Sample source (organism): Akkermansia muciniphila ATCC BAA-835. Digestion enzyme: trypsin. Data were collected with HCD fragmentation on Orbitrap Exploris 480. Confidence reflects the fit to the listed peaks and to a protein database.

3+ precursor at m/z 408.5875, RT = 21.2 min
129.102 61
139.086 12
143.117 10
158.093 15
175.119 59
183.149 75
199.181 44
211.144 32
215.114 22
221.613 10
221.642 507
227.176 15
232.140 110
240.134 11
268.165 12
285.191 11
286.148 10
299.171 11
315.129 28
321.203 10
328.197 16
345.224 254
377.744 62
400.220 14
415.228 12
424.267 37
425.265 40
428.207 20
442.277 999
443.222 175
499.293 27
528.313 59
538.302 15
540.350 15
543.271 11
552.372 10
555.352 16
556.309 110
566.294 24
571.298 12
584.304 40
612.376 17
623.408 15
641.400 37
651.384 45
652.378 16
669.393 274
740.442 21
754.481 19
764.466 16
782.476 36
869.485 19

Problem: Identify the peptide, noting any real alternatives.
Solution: LLKEAGGIPLGR (confident, 99%)

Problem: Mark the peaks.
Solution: y1 +R = 175.119; y2 +G = 232.140; y3 +L = 345.224; y4 +P = 442.277; y4^2+ = 221.642; y8 = 740.442; y9 +E = 869.485; y10^2+ +K = 499.293; b2 +LL = 227.176; b5 +KEA = 555.352; b6 +G = 612.376; b7 +G = 669.393; b8 +I = 782.476; y1-NH3 = 158.093; y2-NH3 = 215.114; y3-NH3 = 328.197; y4-H2O = 424.267; b7-H2O = 651.384; b8-H2O = 764.466; a2 = 199.181; a7 = 641.400; a8 = 754.481; int(IP-CO) = 183.149; int(IP) = 211.144; int(GIP) = 268.165; int(AGGI) = 299.171; int(EAGG) = 315.129

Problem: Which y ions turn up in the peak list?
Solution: y1, y2, y3, y4, y8, y9 and y10.